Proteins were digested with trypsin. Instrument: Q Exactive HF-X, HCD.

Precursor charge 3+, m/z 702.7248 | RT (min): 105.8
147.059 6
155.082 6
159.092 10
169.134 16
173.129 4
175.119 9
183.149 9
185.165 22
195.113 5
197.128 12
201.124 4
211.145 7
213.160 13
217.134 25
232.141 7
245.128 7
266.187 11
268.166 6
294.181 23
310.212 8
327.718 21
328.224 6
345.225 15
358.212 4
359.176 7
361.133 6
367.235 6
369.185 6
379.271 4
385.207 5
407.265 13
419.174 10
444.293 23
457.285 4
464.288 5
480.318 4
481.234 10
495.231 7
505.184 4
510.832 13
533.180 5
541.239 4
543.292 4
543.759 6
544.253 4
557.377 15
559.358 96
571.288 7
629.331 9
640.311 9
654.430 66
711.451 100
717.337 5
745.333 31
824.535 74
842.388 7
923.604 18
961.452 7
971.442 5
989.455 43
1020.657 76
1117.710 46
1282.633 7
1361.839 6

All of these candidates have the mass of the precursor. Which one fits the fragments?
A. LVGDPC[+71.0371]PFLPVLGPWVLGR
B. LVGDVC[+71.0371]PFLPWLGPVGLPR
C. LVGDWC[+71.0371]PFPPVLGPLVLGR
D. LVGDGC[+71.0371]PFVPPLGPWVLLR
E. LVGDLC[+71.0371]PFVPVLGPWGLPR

Candidate C: LVGDWC[+71.0371]PFPPVLGPLVLGR. Matched ions (b and y): 6 for A, 3 for B, 22 for C, 3 for D and 3 for E.

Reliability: 90%
Matched peaks: internal GP = 155.08 | imm. W = 159.09 | internal PV-CO = 169.13 | y1 = 175.12 | internal PL-CO = 183.15 | a2 = 185.17 | internal PP = 195.11 | internal PV = 197.13 | internal PL = 211.15 | b2 = 213.16 | internal PF-CO = 217.13 | y2 = 232.14 | internal PF = 245.13 | internal LGP = 268.17 | internal PPV = 294.18 | internal PVL = 310.21 | y6++ = 327.72 | y3 = 345.23 | internal WC[+71.0371] = 361.13 | internal PVLG = 367.24 | b4 = 385.21 | internal PPVL = 407.27 | internal C[+71.0371]PF = 419.17 | y4 = 444.29 | internal PPVLG = 464.29 | internal PLVLG = 480.32 | y10++ = 510.83 | internal GDWC[+71.0371] = 533.18 | a5 = 543.29 | y5 = 557.38 | y11++ = 559.36 | b5 = 571.29 | y6 = 654.43 | y7 = 711.45 | a6 = 717.34 | b6 = 745.33 | y8 = 824.54 | b7 = 842.39 | y9 = 923.60 | b8-H2O = 971.44 | b8 = 989.46 | y10 = 1020.66 | y11 = 1117.71 | b11 = 1282.63 | y13 = 1361.84